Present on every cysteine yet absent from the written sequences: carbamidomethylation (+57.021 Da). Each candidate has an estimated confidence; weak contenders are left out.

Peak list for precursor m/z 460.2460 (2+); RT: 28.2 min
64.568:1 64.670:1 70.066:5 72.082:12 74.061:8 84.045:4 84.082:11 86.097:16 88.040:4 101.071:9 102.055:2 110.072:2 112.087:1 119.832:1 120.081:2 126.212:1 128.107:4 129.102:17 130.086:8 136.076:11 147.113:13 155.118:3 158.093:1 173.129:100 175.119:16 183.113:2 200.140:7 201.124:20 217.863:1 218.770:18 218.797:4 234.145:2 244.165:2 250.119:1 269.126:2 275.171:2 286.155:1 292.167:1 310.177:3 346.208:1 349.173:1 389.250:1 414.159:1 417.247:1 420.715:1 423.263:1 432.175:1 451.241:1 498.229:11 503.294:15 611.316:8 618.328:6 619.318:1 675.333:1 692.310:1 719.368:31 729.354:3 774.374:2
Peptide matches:
- TVTDNTIR (99%)
Calculated mass: 918.4771 Da; Precursor error: +0.4 ppm; Intensity explained: 56%; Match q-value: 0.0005; Precursor neutral mass: 918.477 Da
Identified fragments:
64.568 1 none
64.670 1 none
70.066 5 none
72.082 12 imm(V)
74.061 8 a(1)
84.045 4 none
84.082 11 none
86.097 16 imm(L/I)
88.040 4 imm(D)
101.071 9 none
102.055 2 none
110.072 2 none
112.087 1 imm(R-NH3)
119.832 1 none
120.081 2 none
126.212 1 none
128.107 4 none
129.102 17 none
130.086 8 none
136.076 11 none
147.113 13 none
155.118 3 none
158.093 1 y(1)-NH3
173.129 100 a(2)
175.119 16 y(1)
183.113 2 b(2)-H2O
200.140 7 none
201.124 20 b(2)
217.863 1 none
218.770 18 none
218.797 4 none
234.145 2 none
244.165 2 none
250.119 1 none
269.126 2 none
275.171 2 none
286.155 1 none
292.167 1 none
310.177 3 none
346.208 1 none
349.173 1 none
389.250 1 y(3)
414.159 1 none
417.247 1 none
420.715 1 none
423.263 1 none
432.175 1 int. TDNT
451.241 1 precursor-H2O++
498.229 11 none
503.294 15 y(4)
611.316 8 none
618.328 6 none
619.318 1 none
675.333 1 none
692.310 1 none
719.368 31 y(6)
729.354 3 none
774.374 2 none

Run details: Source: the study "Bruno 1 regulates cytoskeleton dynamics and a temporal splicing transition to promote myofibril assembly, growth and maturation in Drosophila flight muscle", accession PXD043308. Taxon: Drosophila melanogaster. Conditions of this sample: material: flight muscle. Digestion: trypsin. Measured on Q Exactive HF (HCD).